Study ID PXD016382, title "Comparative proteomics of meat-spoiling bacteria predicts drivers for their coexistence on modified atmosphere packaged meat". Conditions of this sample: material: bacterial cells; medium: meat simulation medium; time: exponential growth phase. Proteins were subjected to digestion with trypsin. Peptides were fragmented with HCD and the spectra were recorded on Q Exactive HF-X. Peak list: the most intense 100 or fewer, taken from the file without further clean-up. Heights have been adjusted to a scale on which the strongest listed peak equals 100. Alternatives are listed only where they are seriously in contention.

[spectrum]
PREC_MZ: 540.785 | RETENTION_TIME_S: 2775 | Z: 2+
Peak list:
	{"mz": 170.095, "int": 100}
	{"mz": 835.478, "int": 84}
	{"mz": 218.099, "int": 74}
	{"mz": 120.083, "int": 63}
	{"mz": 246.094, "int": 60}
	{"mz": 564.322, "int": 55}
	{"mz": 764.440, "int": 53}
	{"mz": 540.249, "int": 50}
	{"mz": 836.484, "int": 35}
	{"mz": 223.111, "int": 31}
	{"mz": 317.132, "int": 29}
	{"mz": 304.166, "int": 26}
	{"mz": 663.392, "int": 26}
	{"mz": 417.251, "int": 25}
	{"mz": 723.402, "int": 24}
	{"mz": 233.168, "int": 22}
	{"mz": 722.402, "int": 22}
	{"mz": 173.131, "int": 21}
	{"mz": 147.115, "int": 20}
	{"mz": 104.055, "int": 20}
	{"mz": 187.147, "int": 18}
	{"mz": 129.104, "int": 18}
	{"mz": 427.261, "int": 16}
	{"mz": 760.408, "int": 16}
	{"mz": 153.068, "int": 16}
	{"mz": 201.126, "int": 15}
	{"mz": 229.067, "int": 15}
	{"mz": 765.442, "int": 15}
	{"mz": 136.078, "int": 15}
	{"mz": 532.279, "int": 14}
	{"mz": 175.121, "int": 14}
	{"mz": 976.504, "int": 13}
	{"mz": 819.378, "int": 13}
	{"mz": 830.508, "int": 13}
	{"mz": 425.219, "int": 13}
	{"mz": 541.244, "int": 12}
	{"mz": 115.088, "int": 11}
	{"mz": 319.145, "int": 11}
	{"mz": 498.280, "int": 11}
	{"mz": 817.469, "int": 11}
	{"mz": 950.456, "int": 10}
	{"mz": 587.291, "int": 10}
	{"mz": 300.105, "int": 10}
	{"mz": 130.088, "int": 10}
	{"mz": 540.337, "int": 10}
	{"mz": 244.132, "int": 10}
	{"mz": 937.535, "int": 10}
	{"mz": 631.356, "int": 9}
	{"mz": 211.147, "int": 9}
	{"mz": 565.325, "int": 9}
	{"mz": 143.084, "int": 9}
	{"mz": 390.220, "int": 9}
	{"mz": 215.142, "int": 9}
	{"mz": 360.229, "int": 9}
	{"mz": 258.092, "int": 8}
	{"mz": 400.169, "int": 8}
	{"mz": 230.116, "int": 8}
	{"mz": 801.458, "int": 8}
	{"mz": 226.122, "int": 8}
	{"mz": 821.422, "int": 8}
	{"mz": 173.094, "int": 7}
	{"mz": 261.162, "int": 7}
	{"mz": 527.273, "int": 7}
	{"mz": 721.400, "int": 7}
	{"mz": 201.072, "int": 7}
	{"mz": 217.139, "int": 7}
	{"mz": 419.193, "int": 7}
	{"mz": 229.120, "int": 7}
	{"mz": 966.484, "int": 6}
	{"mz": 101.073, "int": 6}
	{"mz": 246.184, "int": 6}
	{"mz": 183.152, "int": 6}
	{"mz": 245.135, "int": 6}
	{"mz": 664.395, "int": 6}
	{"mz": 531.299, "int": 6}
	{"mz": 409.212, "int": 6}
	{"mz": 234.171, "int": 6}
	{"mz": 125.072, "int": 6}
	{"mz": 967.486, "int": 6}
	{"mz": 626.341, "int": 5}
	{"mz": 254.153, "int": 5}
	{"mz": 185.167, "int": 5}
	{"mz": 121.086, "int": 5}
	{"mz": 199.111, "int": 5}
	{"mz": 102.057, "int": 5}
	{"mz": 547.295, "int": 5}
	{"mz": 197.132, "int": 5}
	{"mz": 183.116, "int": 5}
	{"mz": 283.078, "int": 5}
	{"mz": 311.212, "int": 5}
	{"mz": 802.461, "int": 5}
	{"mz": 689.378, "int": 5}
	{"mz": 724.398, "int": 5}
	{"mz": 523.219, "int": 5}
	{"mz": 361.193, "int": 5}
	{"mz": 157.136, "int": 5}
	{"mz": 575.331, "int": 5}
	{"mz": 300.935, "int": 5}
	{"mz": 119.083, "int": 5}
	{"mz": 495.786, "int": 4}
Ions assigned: 147.115 = y1+ +K, 246.184 = y2+ +V, 360.229 = y3+ +N, 417.251 = y4+ +G, 564.322 = y5+ +F, 663.392 = y6+ +V, 764.440 = y7+ +T, 835.478 = y8+ +A, 246.094 = b2+ +NM, 317.132 = b3+ +A, 129.104 = y1-H2O+, 130.088 = y1-NH3+, 547.295 = y5-NH3+, 817.469 = y8-H2O+, 229.067 = b2-NH3+, 300.105 = b3-NH3+, 400.169 = b4-H2O+, 218.099 = a2+, 173.094 = internal AT, 173.131 = internal TV-CO, 183.116 = internal TV-H2O, 201.126 = internal TV, 319.145 = internal FGN, 104.055 = immonium M, 120.083 = immonium F, 121.086 = immonium F iso1, 565.325 = y5+ iso1, 664.395 = y6+ iso1, 765.442 = y7+ iso1, 836.484 = y8+ iso1
Interpretation: NMATVFGNVK 0.99
Mods: none; Elemental formula: C47H77N13O14S; Backbone bonds with an ion: 8 of 9; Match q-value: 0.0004; Neutral mass: 1079.555 Da; Order not shown by the fragments: N1-M2